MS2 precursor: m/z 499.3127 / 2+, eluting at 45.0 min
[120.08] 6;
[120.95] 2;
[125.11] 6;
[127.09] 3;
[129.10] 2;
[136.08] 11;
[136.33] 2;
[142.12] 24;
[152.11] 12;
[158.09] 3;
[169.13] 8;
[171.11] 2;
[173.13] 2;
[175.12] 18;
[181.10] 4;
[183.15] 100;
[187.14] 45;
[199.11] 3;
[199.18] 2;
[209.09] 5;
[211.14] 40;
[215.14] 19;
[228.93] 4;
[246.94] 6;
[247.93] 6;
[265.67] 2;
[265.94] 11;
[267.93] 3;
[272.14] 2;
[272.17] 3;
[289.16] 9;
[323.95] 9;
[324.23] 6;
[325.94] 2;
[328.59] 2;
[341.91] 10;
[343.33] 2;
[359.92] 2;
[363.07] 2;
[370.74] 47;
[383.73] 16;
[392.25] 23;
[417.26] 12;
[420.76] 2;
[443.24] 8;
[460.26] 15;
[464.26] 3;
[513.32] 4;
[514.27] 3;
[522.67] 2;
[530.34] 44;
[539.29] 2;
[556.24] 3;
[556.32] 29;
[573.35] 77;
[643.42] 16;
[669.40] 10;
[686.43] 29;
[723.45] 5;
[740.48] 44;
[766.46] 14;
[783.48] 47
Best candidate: LTPILK[+43.0058]NR
Conf.: very likely, 90%
Could also be: none found
Mods: carbamylation on K6; Elemental formula: C44H80N14O12; Monoisotopic mass: 996.6080 Da; Matched intensity: 61%; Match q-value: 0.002; Source protein: Splicing factor 3b (PTSG_03123, F2U4A8); Residues: 958-965; Residues the ladder does not order: L1-T2
Matched peaks: 158.09 [y1-NH3] | 171.11 [internal TP-CO] | 175.12 [y1] | 181.10 [internal TP-H2O] | 183.15 [internal PI-CO] | 187.14 [a2] | 199.11 [internal TP] | 211.14 [internal PI] | 215.14 [b2] | 272.14 [y2-NH3] | 289.16 [y2] | 324.23 [internal PIL] | 383.73 [y6-NH3^2] | 392.25 [y6^2] | 443.24 [y3-NH3] | 460.26 [y3] | 556.32 [y4-NH3] | 573.35 [y4] | 669.40 [y5-NH3] | 686.43 [y5] | 766.46 [y6-NH3] | 783.48 [y6]

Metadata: For digestion, trypsin was used.